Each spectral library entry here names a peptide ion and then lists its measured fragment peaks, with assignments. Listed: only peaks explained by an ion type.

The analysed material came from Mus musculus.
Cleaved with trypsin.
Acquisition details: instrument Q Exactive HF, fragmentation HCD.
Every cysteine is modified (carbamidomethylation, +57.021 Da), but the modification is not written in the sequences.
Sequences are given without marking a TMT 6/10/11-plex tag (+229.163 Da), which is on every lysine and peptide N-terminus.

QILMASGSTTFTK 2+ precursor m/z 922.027
<pre>
[230.170, 1.000] (tag ion)
[330.233, 0.303] (a1)
[358.228, 0.847] (b1)
[376.276, 0.281] (y1)
[443.318, 0.085] (a2)
[471.313, 0.709] (b2)
[477.324, 0.205] (y2)
[556.402, 0.051] (a3)
[584.397, 0.553] (b3)
[624.392, 0.102] (y3)
[715.438, 0.231] (b4)
[725.441, 0.077] (y4)
[786.474, 0.183] (b5)
[970.540, 0.046] (y7)
[1057.573, 0.077] (y8)
</pre>
Match probability: 0.99

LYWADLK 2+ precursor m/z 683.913
<pre>
[230.170, 1.000] (tag ion)
[315.259, 0.244] (a1)
[343.254, 0.407] (b1)
[373.150, 0.028] (int. WAD)
[376.275, 0.250] (y1)
[478.323, 0.038] (a2)
[489.360, 0.367] (y2)
[506.318, 0.275] (b2)
[604.390, 0.061] (y3)
[664.403, 0.024] (a3)
[675.424, 0.110] (y4)
[692.397, 0.077] (b3)
[763.435, 0.034] (b4)
[861.501, 0.037] (y5)
[878.460, 0.184] (b5)
[1024.567, 0.035] (y6)
</pre>
Match probability: 0.99

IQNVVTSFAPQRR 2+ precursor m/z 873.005
<pre>
[120.081, 0.105] (F immonium)
[158.092, 0.032] (y1-17)
[175.119, 0.811] (y1)
[226.119, 0.126] (int. PQ)
[230.170, 1.000] (tag ion)
[315.259, 0.192] (a1)
[343.254, 0.332] (b1)
[382.220, 0.052] (int. PQR)
[443.319, 0.034] (a2)
[471.312, 0.177] (b2)
[557.361, 0.046] (a3)
[585.356, 0.283] (b3)
[656.429, 0.115] (a4)
[684.425, 0.269] (b4)
[783.492, 0.117] (b5)
[844.441, 0.033] (y7-17)
[864.492, 0.037] (parent-17^2)
[884.539, 0.081] (b6)
[953.561, 0.049] (b7-18)
[971.569, 0.034] (b7)
[1100.626, 0.046] (b8-18)
[1189.677, 0.131] (b9)
</pre>
Match probability: 0.99

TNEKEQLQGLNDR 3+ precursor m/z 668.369
<pre>
[158.092, 0.116] (y1-17)
[175.119, 0.733] (y1)
[230.170, 1.000] (tag ion)
[331.218, 0.081] (b1)
[387.162, 0.081] (y3-17)
[466.285, 0.070] (b4^2)
[574.298, 0.110] (b3)
[594.835, 0.150] (b6^2)
[702.353, 0.082] (y6)
[943.495, 0.088] (y8)
</pre>
Match probability: 0.99

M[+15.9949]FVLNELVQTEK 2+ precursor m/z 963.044
<pre>
[120.081, 0.089] (F immonium)
[230.170, 1.000] (tag ion)
[376.275, 0.357] (y1)
[377.206, 0.111] (b1)
[460.276, 0.259] (b2-64)
[505.318, 0.111] (y2)
[524.273, 0.055] (b2)
[559.344, 0.374] (b3-64)
[606.367, 0.204] (y3)
[672.428, 0.226] (b4-64)
[734.425, 0.219] (y4)
[786.472, 0.102] (b5-64)
[833.493, 0.199] (y5)
[915.512, 0.099] (b6-64)
[1028.598, 0.177] (b7-64)
[1127.667, 0.067] (b8-64)
</pre>
Match probability: 0.99

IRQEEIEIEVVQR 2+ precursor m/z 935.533
<pre>
[158.092, 0.146] (y1-17)
[175.119, 1.000] (y1)
[228.134, 0.128] (int. VQ)
[230.170, 0.575] (tag ion)
[243.134, 0.184] (int. EI)
[286.151, 0.318] (y2-17)
[303.177, 0.147] (y2)
[315.259, 0.167] (a1)
[343.254, 0.167] (b1)
[499.355, 0.132] (b2)
[501.314, 0.365] (y4)
[564.316, 0.262] (b7^2)
[620.859, 0.119] (b8^2)
[685.380, 0.299] (b9^2)
[743.441, 0.156] (y6)
[868.473, 0.162] (b5-17)
[885.498, 0.117] (b5)
[886.502, 0.130] (b5+i)
[1110.600, 0.167] (b7-17)
[1111.602, 0.206] (b7-17+i)
[1127.626, 0.198] (b7)
[1128.629, 0.255] (b7+i)
[1369.753, 0.154] (b9)
</pre>
Match probability: 0.99